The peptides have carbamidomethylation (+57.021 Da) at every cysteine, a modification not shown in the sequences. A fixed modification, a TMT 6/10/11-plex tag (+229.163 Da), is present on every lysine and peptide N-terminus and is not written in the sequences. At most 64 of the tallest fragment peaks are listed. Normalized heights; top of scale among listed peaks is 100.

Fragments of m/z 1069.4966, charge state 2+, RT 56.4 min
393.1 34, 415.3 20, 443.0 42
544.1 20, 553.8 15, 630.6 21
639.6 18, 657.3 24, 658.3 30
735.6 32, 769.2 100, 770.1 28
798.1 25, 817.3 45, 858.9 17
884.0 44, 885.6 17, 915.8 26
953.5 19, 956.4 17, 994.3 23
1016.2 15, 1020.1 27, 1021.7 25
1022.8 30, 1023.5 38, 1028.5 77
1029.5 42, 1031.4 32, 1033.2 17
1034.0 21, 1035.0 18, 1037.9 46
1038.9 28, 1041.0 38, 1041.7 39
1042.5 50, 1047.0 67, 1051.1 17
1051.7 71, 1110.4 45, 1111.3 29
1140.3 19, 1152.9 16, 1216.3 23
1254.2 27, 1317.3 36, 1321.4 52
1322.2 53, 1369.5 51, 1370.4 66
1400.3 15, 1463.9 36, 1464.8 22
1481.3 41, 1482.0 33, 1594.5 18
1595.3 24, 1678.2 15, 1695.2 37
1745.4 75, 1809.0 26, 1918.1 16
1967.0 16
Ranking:
1. NVTICPNPEDTCDFAR, 99%
Chemical formula: C86[13C]4H141N24[15N]O31S2; Theoretical neutral mass: 2136.9771 Da; Precursor error: +0.7 ppm; Bonds covered: 8 of 15; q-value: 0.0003; Protein: Mitotic checkpoint serine/threonine-protein kinase BUB1 beta (BUB1B, O60566); Measured neutral mass: 2136.979 Da
Assignments:
393.1 34 "y3", 415.3 20 "a2", 443.0 42 "b2"
544.1 20 "b3", 553.8 15 "unknown", 630.6 21 "unknown"
639.6 18 "unknown", 657.3 24 "b4", 658.3 30 "unknown"
735.6 32 "unknown", 769.2 100 "y6", 770.1 28 "y6 13C"
798.1 25 "y13++", 817.3 45 "b5", 858.9 17 "unknown"
884.0 44 "y7", 885.6 17 "unknown", 915.8 26 "unknown"
953.5 19 "unknown", 956.4 17 "unknown", 994.3 23 "unknown"
1016.2 15 "unknown", 1020.1 27 "unknown", 1021.7 25 "unknown"
1022.8 30 "unknown", 1023.5 38 "unknown", 1028.5 77 "b7"
1029.5 42 "b7 13C", 1031.4 32 "unknown", 1033.2 17 "unknown"
1034.0 21 "unknown", 1035.0 18 "unknown", 1037.9 46 "unknown"
1038.9 28 "unknown", 1041.0 38 "unknown", 1041.7 39 "unknown"
1042.5 50 "unknown", 1047.0 67 "unknown", 1051.1 17 "unknown"
1051.7 71 "unknown", 1110.4 45 "y9", 1111.3 29 "y9 13C"
1140.3 19 "unknown", 1152.9 16 "unknown", 1216.3 23 "unknown"
1254.2 27 "unknown", 1317.3 36 "unknown", 1321.4 52 "y11"
1322.2 53 "unknown", 1369.5 51 "b10", 1370.4 66 "unknown"
1400.3 15 "unknown", 1463.9 36 "unknown", 1464.8 22 "unknown"
1481.3 41 "y12", 1482.0 33 "unknown", 1594.5 18 "y13"
1595.3 24 "unknown", 1678.2 15 "unknown", 1695.2 37 "y14"
1745.4 75 "unknown", 1809.0 26 "unknown", 1918.1 16 "unknown"
1967.0 16 "unknown"

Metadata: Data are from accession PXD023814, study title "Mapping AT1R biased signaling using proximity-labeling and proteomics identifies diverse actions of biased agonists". Sample from Homo sapiens. The sample: material: cells (streptavidin-enriched proximity-labeled proteins); genotype: doxycycline-inducible AT1R-APEX overexpression; extract: biotin-streptavidin enrichment; method: TMT multiplexed labeling, Orbitrap. The protease used was trypsin. Fragmented using CID. Low-resolution MS/MS; allow 0.5 m/z on fragment masses.